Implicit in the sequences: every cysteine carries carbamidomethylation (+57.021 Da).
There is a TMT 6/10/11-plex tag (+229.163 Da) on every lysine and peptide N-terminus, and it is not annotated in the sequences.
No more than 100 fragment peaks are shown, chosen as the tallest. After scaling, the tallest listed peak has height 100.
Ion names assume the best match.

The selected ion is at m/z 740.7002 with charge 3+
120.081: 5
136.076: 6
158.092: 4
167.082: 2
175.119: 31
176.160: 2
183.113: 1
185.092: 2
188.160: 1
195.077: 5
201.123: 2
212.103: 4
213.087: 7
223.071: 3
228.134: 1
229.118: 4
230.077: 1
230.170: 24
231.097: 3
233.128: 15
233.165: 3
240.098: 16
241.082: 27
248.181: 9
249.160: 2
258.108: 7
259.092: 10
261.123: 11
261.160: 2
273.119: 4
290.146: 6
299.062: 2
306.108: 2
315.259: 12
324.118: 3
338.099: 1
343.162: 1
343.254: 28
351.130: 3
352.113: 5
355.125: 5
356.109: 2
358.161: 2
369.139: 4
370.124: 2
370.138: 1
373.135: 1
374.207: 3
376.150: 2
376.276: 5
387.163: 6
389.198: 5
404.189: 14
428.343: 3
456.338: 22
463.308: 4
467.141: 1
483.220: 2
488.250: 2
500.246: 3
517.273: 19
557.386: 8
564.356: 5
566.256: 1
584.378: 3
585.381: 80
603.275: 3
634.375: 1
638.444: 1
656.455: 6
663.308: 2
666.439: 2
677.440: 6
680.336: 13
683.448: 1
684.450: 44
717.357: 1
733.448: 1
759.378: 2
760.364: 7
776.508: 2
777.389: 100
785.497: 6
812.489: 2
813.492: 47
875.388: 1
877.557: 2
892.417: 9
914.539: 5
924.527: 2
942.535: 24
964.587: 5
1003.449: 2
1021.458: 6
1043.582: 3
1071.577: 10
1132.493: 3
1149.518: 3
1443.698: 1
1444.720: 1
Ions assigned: 175.119: y_1 +R; 290.146: y_2 +D; 404.189: y_3 +N; 517.273: y_4 +L; 680.336: y_5 +Y; 777.389: y_6 +P; 389.198: y_6++; 892.417: y_7 +D; 1021.458: y_8 +E; 1149.518: y_9 +Q; 343.254: b_1 +I; 456.338: b_2 +I; 585.381: b_3 +E; 684.450: b_4 +V; 813.492: b_5 +E; 942.535: b_6 +E; 1071.577: b_7 +E; 1443.698: b_10 +QED; 158.092: y_1-NH3; 273.119: y_2-NH3; 387.163: y_3-NH3; 500.246: y_4-NH3; 663.308: y_5-NH3; 759.378: y_6-H2O; 760.364: y_6-NH3; 875.388: y_7-NH3; 1003.449: y_8-H2O; 1132.493: y_9-NH3; 566.256: y_9-H2O++; 666.439: b_4-H2O; 924.527: b_6-H2O; 315.259: a_1; 428.343: a_2; 557.386: a_3; 656.455: a_4; 785.497: a_5; 914.539: a_6; 1043.582: a_7; 185.092: internal-DP-CO; 201.123: internal-EV-CO; 213.087: internal-DP; 228.134: internal-LN; 229.118: internal-EV; 230.077: internal-ND; 231.097: internal-EE-CO; 233.128: internal-PY-CO; 240.098: internal-EQ-H2O; 241.082: internal-EE-H2O; 258.108: internal-EQ; 259.092: internal-EE; 261.123: internal-PY; 343.162: internal-LND; 355.125: internal-QED-H2O; 358.161: internal-EVE; 373.135: internal-QED; 374.207: internal-PYL; 376.150: internal-DPY; 488.250: internal-PYLN; 603.275: internal-PYLND; 136.076: Imm-Y; 230.170: cleaved tag
Best match: IIEVEEEQEDPYLNDR
Probability correct: 99%
Competing matches: none
Elemental formula: C93[13C]4H151N22[15N]O36
Calculated monoisotopic mass: 2219.0797 Da
Mass error: -0.4 ppm
Matched intensity: 87%
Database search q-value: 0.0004
Protein: Fibulin-1 (FBLN1, P23142)
Residues: 164-179
Species: Homo sapiens
Measured neutral mass: 2219.079 Da
Order not shown by the fragments: none

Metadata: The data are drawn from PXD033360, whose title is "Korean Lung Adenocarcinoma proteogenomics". Sample organism: Homo sapiens. Recorded for this sample: material: lung tissue; clinical group: never-smoker lung adenocarcinoma without EGFR or ALK alteration; extract: tryptic peptides, high-pH reversed-phase fraction, global proteome; fraction: 2. Digest: trypsin. Fragmentation by HCD; spectra measured on Q Exactive.